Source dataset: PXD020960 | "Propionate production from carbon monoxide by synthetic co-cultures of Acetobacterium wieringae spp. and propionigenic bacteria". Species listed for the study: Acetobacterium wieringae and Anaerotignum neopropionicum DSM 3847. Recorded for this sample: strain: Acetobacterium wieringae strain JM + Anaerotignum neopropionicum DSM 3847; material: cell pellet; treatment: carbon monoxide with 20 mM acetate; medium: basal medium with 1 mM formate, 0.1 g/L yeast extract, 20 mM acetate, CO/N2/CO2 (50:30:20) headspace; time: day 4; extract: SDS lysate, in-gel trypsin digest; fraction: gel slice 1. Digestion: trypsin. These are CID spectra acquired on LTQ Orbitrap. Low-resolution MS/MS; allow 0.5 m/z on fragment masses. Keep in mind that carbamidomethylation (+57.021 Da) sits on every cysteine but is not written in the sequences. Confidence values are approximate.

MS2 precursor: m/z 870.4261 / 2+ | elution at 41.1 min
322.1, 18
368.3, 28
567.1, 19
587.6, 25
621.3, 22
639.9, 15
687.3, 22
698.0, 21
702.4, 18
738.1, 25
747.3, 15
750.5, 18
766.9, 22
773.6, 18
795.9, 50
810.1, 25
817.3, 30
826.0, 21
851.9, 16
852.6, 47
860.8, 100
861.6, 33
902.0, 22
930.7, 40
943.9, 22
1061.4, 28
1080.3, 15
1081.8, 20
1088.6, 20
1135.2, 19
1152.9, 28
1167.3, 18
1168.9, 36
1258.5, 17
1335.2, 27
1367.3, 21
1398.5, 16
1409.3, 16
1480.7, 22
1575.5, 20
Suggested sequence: GYITDEMLDDDVILK, 99%
Mods: none | Monoisotopic mass: 1738.8335 Da | Mass error: +2.4 ppm | Intensity explained: 22% | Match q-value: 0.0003 | Observed mass: 1738.838 Da | Order not fixed by the main ion series: G1-E6, D10-V12, L14-K15
Peak assignments:
- 702.4: y6
- 810.1: b7
- 817.3: y7
- 930.7: y8
- 1061.4: y9
- 1135.2: b10-H2O
- 1367.3: b12
- 1480.7: b13
- 1575.5: b14-H2O